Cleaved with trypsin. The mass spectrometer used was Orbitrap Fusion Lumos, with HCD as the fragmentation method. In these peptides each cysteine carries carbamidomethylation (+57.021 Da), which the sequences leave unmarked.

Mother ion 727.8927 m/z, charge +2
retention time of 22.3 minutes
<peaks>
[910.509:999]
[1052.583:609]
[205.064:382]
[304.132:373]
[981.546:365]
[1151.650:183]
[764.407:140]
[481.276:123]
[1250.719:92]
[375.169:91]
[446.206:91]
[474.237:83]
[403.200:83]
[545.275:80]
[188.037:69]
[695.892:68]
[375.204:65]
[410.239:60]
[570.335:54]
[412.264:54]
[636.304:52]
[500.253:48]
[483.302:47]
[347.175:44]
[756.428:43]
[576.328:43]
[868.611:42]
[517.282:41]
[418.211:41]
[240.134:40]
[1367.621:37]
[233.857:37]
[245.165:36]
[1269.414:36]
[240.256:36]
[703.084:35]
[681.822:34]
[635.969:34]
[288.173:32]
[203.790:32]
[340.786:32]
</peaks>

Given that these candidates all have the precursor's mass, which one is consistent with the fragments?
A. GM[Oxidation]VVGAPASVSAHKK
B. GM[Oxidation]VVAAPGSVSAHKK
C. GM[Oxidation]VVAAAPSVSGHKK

The answer is B, GM[Oxidation]VVAAPGSVSAHKK. The b and y ion matches total 11 for A, 15 for B and 12 for C.

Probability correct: 0.99
Annotation: 205.064 (b2); 240.134 (b3-CH4SO); 304.132 (b3); 375.204 (a4); 403.200 (b4); 410.239 (b5-CH4SO); 412.264 (y3); 474.237 (b5); 481.276 (b6-CH4SO); 483.302 (y4); 517.282 (a6); 545.275 (b6); 570.335 (y5); 576.328 (y12²⁺); 695.892 (p-CH4SO²⁺); 756.428 (y7); 910.509 (y9); 981.546 (y10); 1052.583 (y11); 1151.650 (y12); 1250.719 (y13)